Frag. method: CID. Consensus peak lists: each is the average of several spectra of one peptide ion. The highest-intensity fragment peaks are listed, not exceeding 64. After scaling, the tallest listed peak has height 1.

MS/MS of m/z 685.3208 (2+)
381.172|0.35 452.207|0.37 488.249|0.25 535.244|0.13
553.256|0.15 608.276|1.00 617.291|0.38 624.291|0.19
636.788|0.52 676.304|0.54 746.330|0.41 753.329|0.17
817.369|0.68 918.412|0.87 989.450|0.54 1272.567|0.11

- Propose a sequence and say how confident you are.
  PGPEATAEEGQQR
Confidence in the match: almost certain
Competing matches: none close

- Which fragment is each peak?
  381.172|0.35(b4) 452.207|0.37(b5) 488.249|0.25(y4) 535.244|0.13(b6-H2O)
553.256|0.15(b6) 608.276|1.00(y11++) 617.291|0.38(y5) 624.291|0.19(b7)
636.788|0.52(y12++) 676.304|0.54(parent-H2O++) 746.330|0.41(y6) 753.329|0.17(b8)
817.369|0.68(y7) 918.412|0.87(y8) 989.450|0.54(y9) 1272.567|0.11(y12)

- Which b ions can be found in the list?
  b4, b5, b6, b7 and b8.